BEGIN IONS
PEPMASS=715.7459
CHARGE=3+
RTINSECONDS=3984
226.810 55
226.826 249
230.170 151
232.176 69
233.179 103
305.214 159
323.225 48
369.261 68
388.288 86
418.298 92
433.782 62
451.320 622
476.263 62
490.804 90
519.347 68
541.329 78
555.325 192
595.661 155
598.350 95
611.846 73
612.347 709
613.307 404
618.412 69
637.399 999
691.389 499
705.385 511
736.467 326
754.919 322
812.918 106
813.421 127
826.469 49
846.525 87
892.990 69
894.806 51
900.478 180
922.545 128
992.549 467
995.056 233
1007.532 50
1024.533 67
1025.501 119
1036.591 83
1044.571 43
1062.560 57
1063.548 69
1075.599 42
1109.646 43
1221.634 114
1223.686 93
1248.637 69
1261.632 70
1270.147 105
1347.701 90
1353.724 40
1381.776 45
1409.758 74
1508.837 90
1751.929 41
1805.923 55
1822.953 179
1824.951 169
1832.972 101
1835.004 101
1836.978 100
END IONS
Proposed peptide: (tmtpro)-K(tmtpro)ENENWVWK(tmtpro)
ID confidence: 99%
Mods: a TMTpro tag on the N-terminus, a TMTpro tag on K1 and a TMTpro tag on K9; Calculated mass: 2144.2200 Da; Explained intensity: 46%; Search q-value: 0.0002; Source protein: Prolyl oligopeptidase family protein (Bd3466, Q6MHS4); Residues: 133-141; Species: Bdellovibrio bacteriovorus; Order taken from the database: none
Annotation:
305.214,whole tag
369.261,b1^2+
433.782,b2^2+
451.320,y1
490.804,b3^2+
555.325,b4^2+
612.347,b5^2+
637.399,y2
705.385,b6^2+
736.467,y3
754.919,b7^2+
922.545,y4
1036.591,y5
1109.646,b4
1223.686,b5
1381.776,a6
1409.758,b6
1508.837,b7

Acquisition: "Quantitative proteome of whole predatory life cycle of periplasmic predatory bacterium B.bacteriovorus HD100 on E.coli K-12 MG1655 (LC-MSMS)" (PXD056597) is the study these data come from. Source species: Bdellovibrio bacteriovorus HD100. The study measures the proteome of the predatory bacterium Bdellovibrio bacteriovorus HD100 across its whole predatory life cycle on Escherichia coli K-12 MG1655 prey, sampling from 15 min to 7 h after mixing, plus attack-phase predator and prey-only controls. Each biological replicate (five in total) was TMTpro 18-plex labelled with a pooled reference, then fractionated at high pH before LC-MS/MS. Sample conditions: strain: HD100 and K-12 MG1655; material: cell pellet; genotype: wild type; medium: Ca/HEPES buffer. The proteins underwent trypsin digestion. Which instrument? Orbitrap Fusion Lumos.